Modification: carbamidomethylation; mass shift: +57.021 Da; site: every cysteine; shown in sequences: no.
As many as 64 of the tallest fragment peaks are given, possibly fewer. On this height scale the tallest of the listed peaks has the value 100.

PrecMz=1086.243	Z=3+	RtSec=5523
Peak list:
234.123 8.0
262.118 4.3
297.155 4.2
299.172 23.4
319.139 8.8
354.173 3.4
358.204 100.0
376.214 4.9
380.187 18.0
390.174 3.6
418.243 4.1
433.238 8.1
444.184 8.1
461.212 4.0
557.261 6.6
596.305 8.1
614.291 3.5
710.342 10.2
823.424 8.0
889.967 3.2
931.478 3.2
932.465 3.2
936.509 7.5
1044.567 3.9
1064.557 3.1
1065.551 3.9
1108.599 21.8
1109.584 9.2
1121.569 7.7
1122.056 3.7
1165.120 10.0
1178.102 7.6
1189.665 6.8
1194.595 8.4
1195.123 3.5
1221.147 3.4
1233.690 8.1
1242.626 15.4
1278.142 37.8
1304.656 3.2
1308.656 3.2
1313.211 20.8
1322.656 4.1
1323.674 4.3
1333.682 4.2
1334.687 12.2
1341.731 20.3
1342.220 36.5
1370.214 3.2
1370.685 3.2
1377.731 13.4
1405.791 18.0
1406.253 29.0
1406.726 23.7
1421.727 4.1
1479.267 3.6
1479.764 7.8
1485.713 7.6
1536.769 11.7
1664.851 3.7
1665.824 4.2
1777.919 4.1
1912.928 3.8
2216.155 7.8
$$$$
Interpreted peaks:
| m/z | ion |
|---|---|
| 433.24 | y4 |
| 596.31 | y5 |
| 710.34 | y6 |
| 823.42 | y7 |
| 936.51 | y8 |
| 1065.55 | y9 |
| 1194.60 | y10 |
| 1322.66 | y11 |
| 1421.73 | y12 |
| 1536.77 | y13 |
| 1664.85 | y14 |
| 1777.92 | y15 |
| 2216.16 | y19 |
| 1108.60 | y19^2+ |
| 1165.12 | y20^2+ |
| 1342.22 | y24^2+ |
| 1377.73 | y25^2+ |
| 1406.25 | y26^2+ |
| 299.17 | b3 |
| 1479.76 | b15 |
| 1304.66 | y11-18 |
| 1221.15 | y21-17^2+ |
| 1333.68 | y24-17^2+ |
| 614.29 | b7-17 |
| 1121.57 | b12-17 |
| 297.16 | AGPA internal |
| 319.14 | NFG internal |
| 390.17 | NFGA internal |
Leading candidate: AINFGAGPAQ(+0.98)LPLEVLKDVQEELLNYANTK (weak, 40%); AINFGAGPAQLPLEVLKDVQEELLNYANTK selected as M+1 (very weak, 15%)
Either deamidation, or the instrument picked a heavier isotope.
Precursor neutral mass: 3255.707 Da

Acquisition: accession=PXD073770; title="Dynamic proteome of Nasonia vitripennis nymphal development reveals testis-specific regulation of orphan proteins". The sample originates from Nasonia vitripennis. Digestion of the proteins employed trypsin. Instrument of acquisition: Q Exactive HF.